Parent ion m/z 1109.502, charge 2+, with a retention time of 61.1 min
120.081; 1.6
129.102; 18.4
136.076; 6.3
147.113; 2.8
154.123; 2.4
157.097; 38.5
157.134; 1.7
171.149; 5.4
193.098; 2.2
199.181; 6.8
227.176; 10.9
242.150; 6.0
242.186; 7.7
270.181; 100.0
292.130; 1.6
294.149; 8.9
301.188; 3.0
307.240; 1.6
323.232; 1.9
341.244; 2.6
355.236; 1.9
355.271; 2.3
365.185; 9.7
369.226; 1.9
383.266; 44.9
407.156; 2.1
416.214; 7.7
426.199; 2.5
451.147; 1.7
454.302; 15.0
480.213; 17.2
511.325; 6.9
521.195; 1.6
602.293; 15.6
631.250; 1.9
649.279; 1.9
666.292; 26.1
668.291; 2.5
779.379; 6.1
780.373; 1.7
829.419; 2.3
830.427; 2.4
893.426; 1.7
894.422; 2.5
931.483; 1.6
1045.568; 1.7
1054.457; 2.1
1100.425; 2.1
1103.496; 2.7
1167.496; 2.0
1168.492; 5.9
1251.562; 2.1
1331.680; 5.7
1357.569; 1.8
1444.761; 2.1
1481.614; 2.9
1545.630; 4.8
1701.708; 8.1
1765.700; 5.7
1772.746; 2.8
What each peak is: {"y1": 147.113, "y2": 294.149, "y3": 365.185, "y4": 480.213, "y5": 666.292, "y6": 779.379, "y7": 893.426, "y9": 1167.496, "b1": 157.097, "b2": 270.181, "b3": 383.266, "b4": 454.302, "b5": 511.325, "y3-CH4SO": 301.188, "y4-CH4SO": 416.214, "y5-CH4SO": 602.293, "y7-CH4SO": 829.419, "y9-CH4SO": 1103.496, "a1": 129.102, "a2": 242.186, "a3": 355.271, "internal LL-CO": 199.181, "internal LL": 227.176, "internal LAG": 242.150, "internal AGY": 292.130, "internal LLAG": 355.236, "internal AGYD": 407.156, "internal GYDD": 451.147, "imm. F": 120.081, "imm. Y": 136.076, "y7-CH4SO iso1": 830.427}
What it could be:
* [+43.0058]-LLLAGYDDFNC[+57.0215]NIWDAM[+15.9949]K (0.90)
PTMs: carbamylation on the N-terminus, carbamidomethylation on C11 and oxidation on M17; Chemical formula: C98H144N24O31S2; Theoretical neutral mass: 2216.9871 Da; Share of listed intensity explained: 82%; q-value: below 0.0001; Source protein: Guanine nucleotide-binding protein G(I)/G(S)/G(T) subunit beta-2 (Gnb2, P62880); Protein's organism: Mus musculus; Observed mass: 2216.989 Da

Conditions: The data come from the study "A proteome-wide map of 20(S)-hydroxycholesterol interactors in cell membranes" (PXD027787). This one is from Mus musculus. Recorded for this sample: strain: NIH3T3; material: cell lysate; extract: biotinylated 20(S)-hydroxycholesterol probe pulldown. Digestion enzyme: trypsin. The data were collected using HCD fragmentation.